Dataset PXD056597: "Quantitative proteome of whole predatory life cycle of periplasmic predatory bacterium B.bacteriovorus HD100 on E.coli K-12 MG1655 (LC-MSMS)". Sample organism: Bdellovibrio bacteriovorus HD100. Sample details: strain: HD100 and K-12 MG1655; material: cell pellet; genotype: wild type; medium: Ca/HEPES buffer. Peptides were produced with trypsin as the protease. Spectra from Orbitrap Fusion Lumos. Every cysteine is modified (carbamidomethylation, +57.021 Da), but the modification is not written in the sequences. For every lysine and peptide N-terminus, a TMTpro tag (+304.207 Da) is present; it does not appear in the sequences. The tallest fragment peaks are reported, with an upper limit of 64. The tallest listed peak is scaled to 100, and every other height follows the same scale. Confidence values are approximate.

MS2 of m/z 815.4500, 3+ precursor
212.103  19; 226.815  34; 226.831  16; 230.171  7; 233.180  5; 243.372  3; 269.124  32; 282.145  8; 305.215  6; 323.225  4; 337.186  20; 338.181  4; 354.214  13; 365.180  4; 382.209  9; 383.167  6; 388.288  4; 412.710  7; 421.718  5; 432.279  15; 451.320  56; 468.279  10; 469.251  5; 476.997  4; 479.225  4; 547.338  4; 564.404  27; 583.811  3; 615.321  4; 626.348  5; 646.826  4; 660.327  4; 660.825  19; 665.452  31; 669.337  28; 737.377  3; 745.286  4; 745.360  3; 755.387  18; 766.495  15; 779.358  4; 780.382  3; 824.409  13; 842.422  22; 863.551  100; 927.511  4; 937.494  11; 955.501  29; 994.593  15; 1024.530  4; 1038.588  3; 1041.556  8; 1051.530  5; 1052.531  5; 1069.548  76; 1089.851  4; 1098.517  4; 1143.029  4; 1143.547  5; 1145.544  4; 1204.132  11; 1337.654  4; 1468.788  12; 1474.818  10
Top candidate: YGTESLNPNGLMPTTLK, 99%
Intensity explained: 65%; Bonds covered: 13 of 16; From protein: Delta-aminolevulinic acid dehydratase (hemB, Q6MHU2); Taxon: Bdellovibrio bacteriovorus; Order not shown by the fragments: G2-T3, P8-G10
Identified fragments: y_1 +K 451.320, y_2 +L 564.404, y_3 +T 665.452, y_4 +T 766.495, y_5 +P 863.551, y_5++ 432.279, y_6 +M 994.593, b_1 +Y 468.279, b_3 +GT 626.348, b_4 +E 755.387, b_5 +S 842.422, b_6 +L 955.501, b_7 +N 1069.548, b_10 +PNG 1337.654, b_4-H2O 737.377, b_5-H2O 824.409, b_6-H2O 937.494, b_7-H2O 1051.530, a_6 927.511, a_7 1041.556, int. NP 212.103, int. PNG 269.124, int. PNGL 382.209, int. NPNG 383.167, intact tag 305.215, b_7-H2O isotope 1052.531